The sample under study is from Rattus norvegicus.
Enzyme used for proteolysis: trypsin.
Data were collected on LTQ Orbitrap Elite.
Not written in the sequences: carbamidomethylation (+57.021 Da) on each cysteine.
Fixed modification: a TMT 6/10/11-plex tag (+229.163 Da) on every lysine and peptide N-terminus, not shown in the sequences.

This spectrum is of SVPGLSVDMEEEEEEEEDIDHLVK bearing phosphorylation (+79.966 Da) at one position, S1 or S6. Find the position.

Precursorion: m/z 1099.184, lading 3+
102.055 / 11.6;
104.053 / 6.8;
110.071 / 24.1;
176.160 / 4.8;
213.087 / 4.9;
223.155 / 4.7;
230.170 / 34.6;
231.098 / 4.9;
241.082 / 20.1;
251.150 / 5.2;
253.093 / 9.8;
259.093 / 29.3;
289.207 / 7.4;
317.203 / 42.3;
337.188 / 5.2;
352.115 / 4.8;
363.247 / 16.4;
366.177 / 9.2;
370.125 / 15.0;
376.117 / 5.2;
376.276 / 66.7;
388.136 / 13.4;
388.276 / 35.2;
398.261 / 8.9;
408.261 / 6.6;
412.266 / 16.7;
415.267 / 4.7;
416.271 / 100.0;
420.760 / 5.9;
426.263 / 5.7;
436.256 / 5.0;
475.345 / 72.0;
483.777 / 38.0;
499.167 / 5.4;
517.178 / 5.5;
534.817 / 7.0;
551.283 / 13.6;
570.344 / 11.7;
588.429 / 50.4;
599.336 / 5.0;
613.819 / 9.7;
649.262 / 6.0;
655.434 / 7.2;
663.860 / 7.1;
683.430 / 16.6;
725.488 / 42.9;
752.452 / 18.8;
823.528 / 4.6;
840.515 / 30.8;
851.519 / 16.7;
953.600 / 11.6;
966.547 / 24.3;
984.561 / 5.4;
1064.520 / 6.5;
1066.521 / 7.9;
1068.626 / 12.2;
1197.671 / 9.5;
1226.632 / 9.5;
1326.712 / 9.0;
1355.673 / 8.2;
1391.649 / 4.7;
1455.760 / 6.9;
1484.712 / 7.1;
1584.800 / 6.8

b1 at 317.203, b2 at 416.271 and b5 at 683.430: consistent with S6, not with S1. With the modification at S6, the peptide reads SVPGLS(ph)VDMEEEEEEEEDIDHLVK.

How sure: confident
Peak labels:
  102.055 imm. E
  104.053 imm. M
  110.071 imm. H
  223.155 int(HL-CO)
  230.170 whole tag
  231.098 int(EE-CO)
  241.082 int(EE-H2O)
  251.150 int(HL)
  253.093 int(DH)
  259.093 int(EE)
  289.207 a1
  317.203 b1
  363.247 y4^2
  366.177 int(IDH)
  370.125 int(EEE-H2O)
  376.117 int(DME)
  376.276 y1
  388.136 int(EEE)
  388.276 a2
  398.261 b2-H2O
  416.271 b2
  420.760 y5^2
  475.345 y2
  517.178 int(EEEE)
  534.817 y7^2
  570.344 b4
  588.429 y3
  599.336 y8^2
  649.262 int(PGLS(ph)VD)
  655.434 a5
  663.860 y9^2
  683.430 b5
  725.488 y4
  752.452 b6-H3PO4
  840.515 y5
  851.519 b7-H3PO4
  953.600 y6
  966.547 b8-H3PO4
  1064.520 b8
  1066.521 precursor-H3PO4^3
  1068.626 y7
  1197.671 y8
  1226.632 b10-H3PO4
  1326.712 y9
  1355.673 b11-H3PO4
  1391.649 y22-H3PO4^2
  1455.760 y10
  1484.712 b12-H3PO4
  1584.800 y11